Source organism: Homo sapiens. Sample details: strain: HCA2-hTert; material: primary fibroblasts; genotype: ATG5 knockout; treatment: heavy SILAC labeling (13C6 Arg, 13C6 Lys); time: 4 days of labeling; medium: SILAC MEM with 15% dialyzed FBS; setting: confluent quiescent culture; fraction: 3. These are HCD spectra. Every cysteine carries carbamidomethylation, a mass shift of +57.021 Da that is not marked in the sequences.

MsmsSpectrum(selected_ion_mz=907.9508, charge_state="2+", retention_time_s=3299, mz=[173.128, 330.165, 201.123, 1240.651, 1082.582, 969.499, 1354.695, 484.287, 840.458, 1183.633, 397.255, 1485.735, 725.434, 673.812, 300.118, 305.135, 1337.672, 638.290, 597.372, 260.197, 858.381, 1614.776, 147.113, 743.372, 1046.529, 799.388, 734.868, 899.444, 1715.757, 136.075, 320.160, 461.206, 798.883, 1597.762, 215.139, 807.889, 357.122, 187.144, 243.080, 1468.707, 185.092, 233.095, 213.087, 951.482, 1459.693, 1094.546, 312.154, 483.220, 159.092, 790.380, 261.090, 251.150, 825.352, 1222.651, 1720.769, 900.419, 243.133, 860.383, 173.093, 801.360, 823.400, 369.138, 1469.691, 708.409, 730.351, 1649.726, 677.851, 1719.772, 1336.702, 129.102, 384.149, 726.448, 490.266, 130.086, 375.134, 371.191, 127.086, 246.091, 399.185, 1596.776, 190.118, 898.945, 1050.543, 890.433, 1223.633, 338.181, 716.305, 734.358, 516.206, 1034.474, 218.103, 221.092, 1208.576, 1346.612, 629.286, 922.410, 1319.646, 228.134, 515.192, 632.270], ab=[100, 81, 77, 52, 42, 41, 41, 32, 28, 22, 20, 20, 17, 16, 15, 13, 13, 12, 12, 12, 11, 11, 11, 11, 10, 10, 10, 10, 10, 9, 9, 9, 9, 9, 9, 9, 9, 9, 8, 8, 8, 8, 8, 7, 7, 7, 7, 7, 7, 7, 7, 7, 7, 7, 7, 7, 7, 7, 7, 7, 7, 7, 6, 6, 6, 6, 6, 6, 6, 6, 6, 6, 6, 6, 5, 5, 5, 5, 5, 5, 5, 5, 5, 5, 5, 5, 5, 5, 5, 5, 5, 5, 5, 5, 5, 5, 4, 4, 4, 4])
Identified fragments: a2 (173.128), b3 (330.165), b2 (201.123), y11 (1240.651), y9 (1082.582), y8 (969.499), y12 (1354.695), y4 (484.287), y7 (840.458), y10 (1183.633), y3 (397.255), y13 (1485.735), y6 (725.434), y12-NH3 (1337.672), y5 (597.372), y2 (260.197), y14 (1614.776), y1 (147.113), y13^2 (743.372), y14-H2O^2 isotope (799.388), prec-NH3^2 (899.444), b4 (461.206), y14-H2O^2 (798.883), y14-NH3 (1597.762), internal TL (215.139), y14^2 (807.889), internal EMN-H2O (357.122), internal TL-CO (187.144), internal EM-H2O (243.080), y13-NH3 (1468.707), internal EM-CO (233.095), y8-H2O (951.482), b3-H2O (312.154), internal EM (261.090), internal HL (251.150), y11-H2O (1222.651), internal IE (243.133), y6-NH3 (708.409), y12^2 (677.851), y1-H2O (129.102), y1-NH3 (130.086), internal EMN (375.134), internal MN (246.091), y14-H2O (1596.776), prec-H2O^2 (898.945), y11-NH3 (1223.633), internal LSH (338.181), b6 (632.270)
Putative peptide: SIEMNGTLEDQLSHLK [confident, 99%]
Mods: none
Elemental formula: C76H127N21O28S
Calculated mass: 1813.8880 Da
Precursor error: -0.5 ppm
Backbone bonds with an ion: 14 of 15